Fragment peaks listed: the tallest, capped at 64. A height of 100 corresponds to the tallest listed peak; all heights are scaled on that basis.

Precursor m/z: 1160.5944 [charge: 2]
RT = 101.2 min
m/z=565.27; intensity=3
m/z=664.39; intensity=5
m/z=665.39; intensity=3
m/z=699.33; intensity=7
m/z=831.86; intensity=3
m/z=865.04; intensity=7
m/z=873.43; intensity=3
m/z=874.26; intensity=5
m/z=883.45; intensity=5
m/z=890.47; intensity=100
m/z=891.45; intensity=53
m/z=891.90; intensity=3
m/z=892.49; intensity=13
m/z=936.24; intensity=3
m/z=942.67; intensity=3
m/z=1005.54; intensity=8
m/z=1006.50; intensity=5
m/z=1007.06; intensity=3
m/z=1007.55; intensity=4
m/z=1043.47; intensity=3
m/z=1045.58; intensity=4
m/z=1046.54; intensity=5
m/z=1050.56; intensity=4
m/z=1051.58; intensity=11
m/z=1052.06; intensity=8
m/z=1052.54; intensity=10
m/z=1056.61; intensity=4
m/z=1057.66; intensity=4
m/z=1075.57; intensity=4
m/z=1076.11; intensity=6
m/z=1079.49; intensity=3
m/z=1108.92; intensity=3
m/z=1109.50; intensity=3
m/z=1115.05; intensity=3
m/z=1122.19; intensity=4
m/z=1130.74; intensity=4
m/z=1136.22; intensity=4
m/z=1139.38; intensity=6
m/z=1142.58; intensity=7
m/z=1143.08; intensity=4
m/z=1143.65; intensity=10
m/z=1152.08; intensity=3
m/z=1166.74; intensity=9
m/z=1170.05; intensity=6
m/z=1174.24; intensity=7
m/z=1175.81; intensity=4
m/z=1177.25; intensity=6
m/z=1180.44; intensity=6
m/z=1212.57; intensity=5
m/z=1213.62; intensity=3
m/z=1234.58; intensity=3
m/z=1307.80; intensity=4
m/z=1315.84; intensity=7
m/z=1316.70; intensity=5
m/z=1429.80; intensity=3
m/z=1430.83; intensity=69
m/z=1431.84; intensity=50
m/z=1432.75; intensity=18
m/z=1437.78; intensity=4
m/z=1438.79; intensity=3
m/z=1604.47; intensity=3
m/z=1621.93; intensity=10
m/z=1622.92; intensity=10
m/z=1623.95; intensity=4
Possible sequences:
#1 GLHEFDALK[+304.2054]DPEVNEFR (prob. 99%)
PTMs: an iTRAQ 8-plex tag on K9; Calculated monoisotopic mass: 2319.1802 Da; Explained intensity: 60%; Cleavages seen: 9 of 16; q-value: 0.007; Taxon: Mus musculus; Precursor neutral mass: 2319.174 Da
Fragment matches:
m/z=565.27; intensity=3; annotation=y4+
m/z=664.39; intensity=5; annotation=y5+
m/z=665.39; intensity=3; annotation=n/a
m/z=699.33; intensity=7; annotation=b6+
m/z=831.86; intensity=3; annotation=n/a
m/z=865.04; intensity=7; annotation=n/a
m/z=873.43; intensity=3; annotation=y7-NH3+
m/z=874.26; intensity=5; annotation=n/a
m/z=883.45; intensity=5; annotation=b8+
m/z=890.47; intensity=100; annotation=y7+
m/z=891.45; intensity=53; annotation=y7+ M+1
m/z=891.90; intensity=3; annotation=n/a
m/z=892.49; intensity=13; annotation=n/a
m/z=936.24; intensity=3; annotation=n/a
m/z=942.67; intensity=3; annotation=y13++
m/z=1005.54; intensity=8; annotation=y8+
m/z=1006.50; intensity=5; annotation=y8+ M+1
m/z=1007.06; intensity=3; annotation=y14++
m/z=1007.55; intensity=4; annotation=n/a
m/z=1043.47; intensity=3; annotation=n/a
m/z=1045.58; intensity=4; annotation=n/a
m/z=1046.54; intensity=5; annotation=n/a
m/z=1050.56; intensity=4; annotation=n/a
m/z=1051.58; intensity=11; annotation=n/a
m/z=1052.06; intensity=8; annotation=n/a
m/z=1052.54; intensity=10; annotation=n/a
m/z=1056.61; intensity=4; annotation=n/a
m/z=1057.66; intensity=4; annotation=n/a
m/z=1075.57; intensity=4; annotation=y15++
m/z=1076.11; intensity=6; annotation=n/a
m/z=1079.49; intensity=3; annotation=n/a
m/z=1108.92; intensity=3; annotation=n/a
m/z=1109.50; intensity=3; annotation=n/a
m/z=1115.05; intensity=3; annotation=n/a
m/z=1122.19; intensity=4; annotation=n/a
m/z=1130.74; intensity=4; annotation=n/a
m/z=1136.22; intensity=4; annotation=n/a
m/z=1139.38; intensity=6; annotation=n/a
m/z=1142.58; intensity=7; annotation=n/a
m/z=1143.08; intensity=4; annotation=n/a
m/z=1143.65; intensity=10; annotation=n/a
m/z=1152.08; intensity=3; annotation=n/a
m/z=1166.74; intensity=9; annotation=n/a
m/z=1170.05; intensity=6; annotation=n/a
m/z=1174.24; intensity=7; annotation=n/a
m/z=1175.81; intensity=4; annotation=n/a
m/z=1177.25; intensity=6; annotation=n/a
m/z=1180.44; intensity=6; annotation=n/a
m/z=1212.57; intensity=5; annotation=n/a
m/z=1213.62; intensity=3; annotation=n/a
m/z=1234.58; intensity=3; annotation=n/a
m/z=1307.80; intensity=4; annotation=n/a
m/z=1315.84; intensity=7; annotation=b9+
m/z=1316.70; intensity=5; annotation=b9+ M+1
m/z=1429.80; intensity=3; annotation=n/a
m/z=1430.83; intensity=69; annotation=b10+
m/z=1431.84; intensity=50; annotation=b10+ M+1
m/z=1432.75; intensity=18; annotation=n/a
m/z=1437.78; intensity=4; annotation=y9+
m/z=1438.79; intensity=3; annotation=y9+ M+1
m/z=1604.47; intensity=3; annotation=n/a
m/z=1621.93; intensity=10; annotation=y11+
m/z=1622.92; intensity=10; annotation=y11+ M+1
m/z=1623.95; intensity=4; annotation=n/a

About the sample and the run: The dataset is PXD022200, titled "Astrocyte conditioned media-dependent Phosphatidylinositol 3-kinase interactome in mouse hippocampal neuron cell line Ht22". The sample was sourced from Mus musculus. Conditions of this sample: strain: Ht22; material: cells; extract: PI3K p85 immunoprecipitate; mixed channels: astrocyte conditioned media x3, cell-free media x3, blocking-peptide negative control. Protein digestion was performed with trypsin. Mass spectrometer Orbitrap Fusion, fragmentation CID. Expect fragment mass errors of up to 0.5 m/z.